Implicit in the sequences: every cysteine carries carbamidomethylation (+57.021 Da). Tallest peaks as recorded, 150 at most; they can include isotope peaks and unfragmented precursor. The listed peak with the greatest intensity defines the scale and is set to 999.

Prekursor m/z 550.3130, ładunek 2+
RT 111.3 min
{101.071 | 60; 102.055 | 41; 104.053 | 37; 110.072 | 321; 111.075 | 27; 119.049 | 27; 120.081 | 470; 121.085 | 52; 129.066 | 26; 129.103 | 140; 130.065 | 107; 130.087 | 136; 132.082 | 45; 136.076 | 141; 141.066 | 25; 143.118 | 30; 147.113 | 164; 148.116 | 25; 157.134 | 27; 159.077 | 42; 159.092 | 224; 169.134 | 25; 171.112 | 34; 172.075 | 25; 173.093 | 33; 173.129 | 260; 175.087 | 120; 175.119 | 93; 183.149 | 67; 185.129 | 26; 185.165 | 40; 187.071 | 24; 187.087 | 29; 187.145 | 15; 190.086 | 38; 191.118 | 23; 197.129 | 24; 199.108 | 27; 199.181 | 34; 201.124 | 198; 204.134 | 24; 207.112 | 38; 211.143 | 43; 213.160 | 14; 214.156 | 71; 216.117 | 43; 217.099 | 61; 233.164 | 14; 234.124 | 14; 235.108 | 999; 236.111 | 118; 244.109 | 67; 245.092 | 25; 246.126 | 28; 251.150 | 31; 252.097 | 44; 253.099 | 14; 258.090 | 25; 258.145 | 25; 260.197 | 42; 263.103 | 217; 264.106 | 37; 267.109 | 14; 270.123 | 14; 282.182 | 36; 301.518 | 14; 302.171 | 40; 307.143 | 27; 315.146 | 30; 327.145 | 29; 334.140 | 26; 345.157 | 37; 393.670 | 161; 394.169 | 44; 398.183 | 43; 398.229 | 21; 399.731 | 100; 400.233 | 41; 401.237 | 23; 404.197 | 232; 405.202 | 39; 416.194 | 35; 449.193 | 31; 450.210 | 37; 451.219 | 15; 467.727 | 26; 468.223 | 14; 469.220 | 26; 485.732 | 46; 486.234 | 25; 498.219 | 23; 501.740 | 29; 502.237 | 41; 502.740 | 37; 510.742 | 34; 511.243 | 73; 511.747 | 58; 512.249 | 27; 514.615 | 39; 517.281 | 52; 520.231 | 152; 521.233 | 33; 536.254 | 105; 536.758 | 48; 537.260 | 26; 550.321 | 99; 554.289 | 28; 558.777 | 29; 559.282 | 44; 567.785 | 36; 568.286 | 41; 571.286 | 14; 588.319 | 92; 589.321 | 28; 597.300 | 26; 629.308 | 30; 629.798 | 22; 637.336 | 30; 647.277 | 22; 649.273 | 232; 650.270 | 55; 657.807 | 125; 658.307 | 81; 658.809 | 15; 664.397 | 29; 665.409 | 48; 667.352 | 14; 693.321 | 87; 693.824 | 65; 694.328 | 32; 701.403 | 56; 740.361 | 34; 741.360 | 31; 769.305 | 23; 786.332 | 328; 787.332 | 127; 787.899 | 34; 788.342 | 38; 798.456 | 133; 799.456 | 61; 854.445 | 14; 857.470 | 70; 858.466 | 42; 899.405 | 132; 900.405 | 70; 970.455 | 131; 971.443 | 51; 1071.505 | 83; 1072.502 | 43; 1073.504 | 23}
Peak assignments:
147.113  y1 +K
307.143  y2 +C
404.197  y3 +P
517.281  y4 +L
588.319  y5 +A
701.403  y6 +L
798.456  y7 +P
399.731  y7^2+
201.124  b2 +SI
302.171  b3 +T
129.103  y1-H2O
130.087  y1-NH3
173.129  a2
148.116  y1 isotope
400.233  y7^2+ isotope
405.202  y3 isotope
589.321  y5 isotope
799.456  y7 isotope
Possible sequences:
* SITPLALPCK (0.99)
Theoretical neutral mass: 1098.6107 Da | Error: +0.7 ppm | Neutral mass: 1098.611 Da | Specificity: one end was not made by the enzyme

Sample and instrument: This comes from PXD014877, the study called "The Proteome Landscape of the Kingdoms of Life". Experimental condition: organism: Gallus gallus; fraction: high-pH fraction 7. Proteins were cut into peptides with trypsin. Instrument: Q Exactive (fragmentation by HCD).